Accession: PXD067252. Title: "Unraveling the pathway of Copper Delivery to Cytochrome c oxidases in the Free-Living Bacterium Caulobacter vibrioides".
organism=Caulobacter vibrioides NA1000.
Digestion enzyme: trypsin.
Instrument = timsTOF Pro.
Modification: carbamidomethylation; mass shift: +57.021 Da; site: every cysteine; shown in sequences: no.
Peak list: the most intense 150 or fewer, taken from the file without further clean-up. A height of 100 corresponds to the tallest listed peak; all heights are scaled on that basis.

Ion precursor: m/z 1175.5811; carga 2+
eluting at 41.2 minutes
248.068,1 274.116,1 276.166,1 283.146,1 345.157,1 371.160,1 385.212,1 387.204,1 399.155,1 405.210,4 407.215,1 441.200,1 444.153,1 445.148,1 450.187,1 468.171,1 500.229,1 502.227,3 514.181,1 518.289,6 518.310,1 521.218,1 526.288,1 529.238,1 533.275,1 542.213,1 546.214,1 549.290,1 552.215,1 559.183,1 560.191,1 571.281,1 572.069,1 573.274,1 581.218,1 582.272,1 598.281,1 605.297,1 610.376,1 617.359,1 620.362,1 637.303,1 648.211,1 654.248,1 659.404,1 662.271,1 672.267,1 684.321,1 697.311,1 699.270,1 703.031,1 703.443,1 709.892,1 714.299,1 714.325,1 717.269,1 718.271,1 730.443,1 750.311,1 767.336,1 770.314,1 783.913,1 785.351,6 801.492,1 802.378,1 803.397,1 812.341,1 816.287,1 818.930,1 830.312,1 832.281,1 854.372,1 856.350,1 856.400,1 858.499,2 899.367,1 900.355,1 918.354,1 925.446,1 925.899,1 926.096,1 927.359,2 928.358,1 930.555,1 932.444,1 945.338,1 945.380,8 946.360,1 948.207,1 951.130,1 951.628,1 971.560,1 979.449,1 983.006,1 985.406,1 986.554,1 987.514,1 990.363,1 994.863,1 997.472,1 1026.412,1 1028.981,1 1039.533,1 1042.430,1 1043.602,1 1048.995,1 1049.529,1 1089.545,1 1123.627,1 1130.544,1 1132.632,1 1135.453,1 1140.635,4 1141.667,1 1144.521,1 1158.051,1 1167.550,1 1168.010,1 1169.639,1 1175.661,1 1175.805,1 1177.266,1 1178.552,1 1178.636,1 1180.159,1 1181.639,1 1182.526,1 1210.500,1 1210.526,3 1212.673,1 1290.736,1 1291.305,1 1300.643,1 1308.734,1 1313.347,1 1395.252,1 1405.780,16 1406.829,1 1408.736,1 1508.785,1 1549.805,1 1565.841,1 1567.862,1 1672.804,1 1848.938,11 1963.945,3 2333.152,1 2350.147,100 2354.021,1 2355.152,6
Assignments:
p 2350.147
y14 1405.780
y18 1848.938
b8 945.380
b7 785.351
y4 518.289
y11 1140.635
y3 405.210
y19 1963.945
b4 502.227
b11 1210.526
y8 858.499
b8-H2O 927.359
y5 617.359
y6 730.443
b8-H2O iso1 928.358
y7 801.492
y13 1308.734
b7-H2O 767.336
internal LDPD 441.200
b2 274.116
b9 1042.430
b3 387.204
y15 1565.841
internal PDAC 444.153
y10 1043.602
a11 1182.526
y2 276.166
y16++ 818.930
b6 714.299
y9 986.554
y13-H2O 1290.736
y11-NH3 1123.627
Candidate peptides:
1. SWLDPDACPPAPGQGALVIETR (prob. 99%)
Formula: C103H160N28O33S; Theoretical neutral mass: 2349.1423 Da; Share of listed intensity explained: 76%; Backbone bonds with an ion: 17 of 21; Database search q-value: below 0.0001; Protein: Porphobilinogen deaminase (hemC, B8GXG1); Organism: Caulobacter vibrioides; Neutral mass: 2349.148 Da